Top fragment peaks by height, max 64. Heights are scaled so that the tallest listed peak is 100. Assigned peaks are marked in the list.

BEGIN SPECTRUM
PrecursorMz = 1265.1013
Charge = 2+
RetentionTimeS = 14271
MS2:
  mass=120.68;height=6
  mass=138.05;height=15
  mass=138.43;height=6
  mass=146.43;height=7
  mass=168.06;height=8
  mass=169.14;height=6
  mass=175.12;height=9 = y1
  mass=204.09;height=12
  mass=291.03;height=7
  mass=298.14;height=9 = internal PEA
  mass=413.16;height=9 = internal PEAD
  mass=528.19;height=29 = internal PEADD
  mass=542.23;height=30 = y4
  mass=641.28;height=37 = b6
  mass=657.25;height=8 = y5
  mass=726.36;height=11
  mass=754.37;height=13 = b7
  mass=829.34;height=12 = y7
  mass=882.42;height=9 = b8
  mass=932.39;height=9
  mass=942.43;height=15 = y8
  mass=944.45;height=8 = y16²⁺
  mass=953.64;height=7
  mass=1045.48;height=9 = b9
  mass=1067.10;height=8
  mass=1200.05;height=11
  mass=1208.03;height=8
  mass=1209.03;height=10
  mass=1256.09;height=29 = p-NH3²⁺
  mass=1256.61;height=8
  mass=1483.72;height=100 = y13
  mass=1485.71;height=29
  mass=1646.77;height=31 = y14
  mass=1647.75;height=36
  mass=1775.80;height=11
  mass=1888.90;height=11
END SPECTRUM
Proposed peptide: LPEADDIQYPSMLLLTADHDDR picked at isotope +1
Match probability: 90%
Modifications: none; Formula: C109H170N28O39S; Monoisotopic mass: 2527.1901 Da

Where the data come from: The sample is from Homo sapiens. Recorded for this sample: fraction: 07. Digestion: trypsin. Precursors were fragmented using HCD.